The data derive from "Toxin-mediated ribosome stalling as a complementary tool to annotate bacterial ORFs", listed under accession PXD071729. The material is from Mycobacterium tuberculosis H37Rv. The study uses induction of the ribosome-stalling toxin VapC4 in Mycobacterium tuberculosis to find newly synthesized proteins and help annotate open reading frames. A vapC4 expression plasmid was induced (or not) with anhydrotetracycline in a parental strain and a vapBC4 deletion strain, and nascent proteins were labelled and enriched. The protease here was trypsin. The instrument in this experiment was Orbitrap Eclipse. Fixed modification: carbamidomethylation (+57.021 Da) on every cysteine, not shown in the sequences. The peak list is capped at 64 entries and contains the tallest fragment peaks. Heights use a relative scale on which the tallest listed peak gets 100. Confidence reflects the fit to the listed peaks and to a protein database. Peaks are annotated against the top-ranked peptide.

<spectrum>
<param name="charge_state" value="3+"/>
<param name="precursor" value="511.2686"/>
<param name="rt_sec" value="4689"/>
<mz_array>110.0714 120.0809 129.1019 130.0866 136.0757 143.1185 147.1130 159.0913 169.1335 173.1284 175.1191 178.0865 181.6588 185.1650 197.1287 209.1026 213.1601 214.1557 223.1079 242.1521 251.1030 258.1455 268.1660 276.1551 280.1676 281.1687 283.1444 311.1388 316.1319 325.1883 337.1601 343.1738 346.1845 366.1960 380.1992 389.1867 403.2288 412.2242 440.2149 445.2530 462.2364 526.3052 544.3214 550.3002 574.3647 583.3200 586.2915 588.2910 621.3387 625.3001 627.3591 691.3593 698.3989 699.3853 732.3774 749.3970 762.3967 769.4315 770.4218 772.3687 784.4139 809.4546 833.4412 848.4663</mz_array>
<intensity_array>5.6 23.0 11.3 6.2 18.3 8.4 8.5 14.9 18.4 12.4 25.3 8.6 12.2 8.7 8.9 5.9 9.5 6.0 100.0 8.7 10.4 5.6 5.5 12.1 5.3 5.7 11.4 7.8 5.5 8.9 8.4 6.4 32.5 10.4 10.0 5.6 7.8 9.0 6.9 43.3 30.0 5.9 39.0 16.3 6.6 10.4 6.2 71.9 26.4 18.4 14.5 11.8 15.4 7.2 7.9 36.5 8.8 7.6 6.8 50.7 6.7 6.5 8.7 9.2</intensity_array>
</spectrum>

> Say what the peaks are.
175.1191 (y1 +R); 346.1845 (y3 +GN); 445.2530 (y4 +V); 544.3214 (y5 +V); 691.3593 (y6 +M[+15.9949]); 762.3967 (y7 +A); 833.4412 (y8 +A); 586.2915 (b6); 627.3591 (y6-CH4SO); 698.3989 (y7-CH4SO); 769.4315 (y8-CH4SO); 440.2149 (b4-H2O)

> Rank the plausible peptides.
ESLQAGIAAM[+15.9949]VVGNR
Conf.: 0.99
Competing matches: -
Likely interfering peptide: AHAGPPGPVQAFIDR (3+, m/z 511.60): 209.1026 (b2); 403.2288 (y3); 550.3002 (y4); 588.2910 (b7); 621.3387 (y5); 749.3970 (y6); 784.4139 (b9); 848.4663 (y7)